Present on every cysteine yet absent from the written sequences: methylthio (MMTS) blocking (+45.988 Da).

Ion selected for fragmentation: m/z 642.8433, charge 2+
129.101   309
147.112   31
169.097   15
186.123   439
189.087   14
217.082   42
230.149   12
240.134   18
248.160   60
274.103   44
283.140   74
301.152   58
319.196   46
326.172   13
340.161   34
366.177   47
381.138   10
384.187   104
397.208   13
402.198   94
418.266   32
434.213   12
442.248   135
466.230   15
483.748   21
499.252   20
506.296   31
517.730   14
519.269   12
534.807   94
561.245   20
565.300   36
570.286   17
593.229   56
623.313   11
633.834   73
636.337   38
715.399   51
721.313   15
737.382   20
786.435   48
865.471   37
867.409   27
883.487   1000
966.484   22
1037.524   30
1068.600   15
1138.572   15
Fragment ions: 147.112 (y1); 248.160 (y2); 319.196 (y3); 418.266 (y4); 715.399 (y7); 786.435 (y8); 883.487 (y9); 442.248 (y9 2+); 506.296 (y10 2+); 1068.600 (y11); 534.807 (y11 2+); 217.082 (b2); 274.103 (b3); 402.198 (b4); 499.252 (b5); 570.286 (b6); 867.409 (b9); 434.213 (b9 2+); 966.484 (b10); 483.748 (b10 2+); 1037.524 (b11); 519.269 (b11 2+); 1138.572 (b12); 129.101 (y1-H2O); 230.149 (y2-H2O); 865.471 (y9-H2O); 384.187 (b4-H2O); 623.313 (b7-H2O); 189.087 (a2); 633.834 (precursor-H2O 2+); 169.097 (int. PA); 186.123 (int. GK); 240.134 (int. PAA); 301.152 (int. DGK); 326.172 (int. PEV); 397.208 (int. APEV); 466.230 (int. PAAPE); 565.300 (int. PAAPEV)
Best hit: TDGKPAAPEVATK
Conf.: high, 99%
Could also be: none found
Theoretical neutral mass: 1283.6721 Da; Mass error: -0.1 ppm; Intensity explained: 90%; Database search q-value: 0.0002; Protein: DUF4794 domain-containing protein (HPBE_LOCUS426, A0A183F2Q1); Location: 230-242; Species: Heligmosomoides polygyrus; Measured neutral mass: 1283.672 Da

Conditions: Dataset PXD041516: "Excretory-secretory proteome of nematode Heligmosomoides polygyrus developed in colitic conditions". Sample origin: Heligmosomoides polygyrus bakeri. Proteins were cut into peptides with trypsin. Acquisition instrument: LTQ Orbitrap Elite.